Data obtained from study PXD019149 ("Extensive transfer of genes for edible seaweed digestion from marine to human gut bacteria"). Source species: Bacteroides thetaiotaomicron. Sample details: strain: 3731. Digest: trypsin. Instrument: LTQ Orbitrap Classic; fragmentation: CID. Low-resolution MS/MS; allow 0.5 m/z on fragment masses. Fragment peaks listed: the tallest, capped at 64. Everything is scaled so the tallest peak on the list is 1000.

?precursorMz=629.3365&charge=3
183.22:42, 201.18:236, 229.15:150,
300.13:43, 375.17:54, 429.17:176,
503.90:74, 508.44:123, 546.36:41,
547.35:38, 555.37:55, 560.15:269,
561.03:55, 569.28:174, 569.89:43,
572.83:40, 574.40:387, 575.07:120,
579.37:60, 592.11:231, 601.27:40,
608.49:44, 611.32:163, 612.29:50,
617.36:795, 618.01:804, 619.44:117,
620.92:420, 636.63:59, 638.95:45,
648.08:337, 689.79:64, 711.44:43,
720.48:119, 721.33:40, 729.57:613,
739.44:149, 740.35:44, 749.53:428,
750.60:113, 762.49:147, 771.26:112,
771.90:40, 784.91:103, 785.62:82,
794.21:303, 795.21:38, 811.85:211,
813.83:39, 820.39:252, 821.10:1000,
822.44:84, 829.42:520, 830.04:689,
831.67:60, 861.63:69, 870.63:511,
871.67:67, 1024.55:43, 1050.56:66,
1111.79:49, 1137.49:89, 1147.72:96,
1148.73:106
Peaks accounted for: 201.18 a2+, 229.15 b2+, 300.13 b3+, 429.17 b4+, 503.90 b9-H2O++, 508.44 y4+, 569.28 b10++, 574.40 y10++, 592.11 b5+, 619.44 y5-NH3+, 638.95 y11-H2O++, 648.08 y11++, 689.79 b12++, 720.48 y12-H2O++, 729.57 y12++, 739.44 b6+, 740.35 b6+ 13C, 749.53 y6+, 750.60 y6+ 13C, 762.49 b13-H2O++, 771.26 b13++, 794.21 y13++, 811.85 b14-H2O++, 821.10 b14++, 829.42 y14++, 861.63 b15-H2O++, 870.63 b15++, 1024.55 b9+, 1050.56 y9+, 1137.49 b10+, 1147.72 y10+
Peptide call: DLAEYFPSTILQYVVK (0.99)
PTMs: none | Error: +0.2 ppm | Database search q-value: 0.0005 | Organism: Bacteroides thetaiotaomicron | Order not shown by the fragments: D1-L2, S8-T9, L11-Q12